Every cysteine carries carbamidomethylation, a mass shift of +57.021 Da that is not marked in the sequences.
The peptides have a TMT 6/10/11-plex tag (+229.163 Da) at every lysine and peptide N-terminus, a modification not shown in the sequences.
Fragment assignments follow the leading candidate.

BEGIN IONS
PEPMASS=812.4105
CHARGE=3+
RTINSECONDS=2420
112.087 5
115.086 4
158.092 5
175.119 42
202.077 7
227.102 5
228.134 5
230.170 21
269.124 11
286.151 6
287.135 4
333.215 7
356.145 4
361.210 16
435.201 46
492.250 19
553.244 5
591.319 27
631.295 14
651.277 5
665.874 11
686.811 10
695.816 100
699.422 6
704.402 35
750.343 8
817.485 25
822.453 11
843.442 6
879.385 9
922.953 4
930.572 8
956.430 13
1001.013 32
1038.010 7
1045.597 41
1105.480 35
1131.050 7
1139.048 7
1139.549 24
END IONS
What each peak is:
y1 175.119
y3 435.201
y5 651.277
y6 750.343
y7 879.385
y9 1105.480
y9++ 553.244
y10++ 631.295
y11++ 695.816
y15++ 922.953
y17++ 1038.010
b1 361.210
b2 492.250
b3 591.319
b4 704.402
b5 817.485
b6 930.572
b7 1045.597
b9++ 665.874
b12++ 843.442
b15++ 1001.013
b17++ 1131.050
y1-NH3 158.092
y2-H2O 286.151
y2-NH3 287.135
y11-H2O++ 686.811
a1 333.215
PE internal 227.102
PEE internal 356.145
R-NH3 immonium 112.087
cleaved tag 230.170
Candidate: MMVLLIDERPEEVTDMER 99%
Observed mass: 2434.210 Da
Peptide ends: one end was not made by the enzyme

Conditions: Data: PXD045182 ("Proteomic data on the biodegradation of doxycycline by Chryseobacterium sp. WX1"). organism=Chryseobacterium sp. P567. Sample details: strain: WX1; material: cells; time: 24 h; medium: doxycycline degradation medium. Proteins were cut into peptides with trypsin. Instrument = Orbitrap Exploris 480; fragmentation = HCD.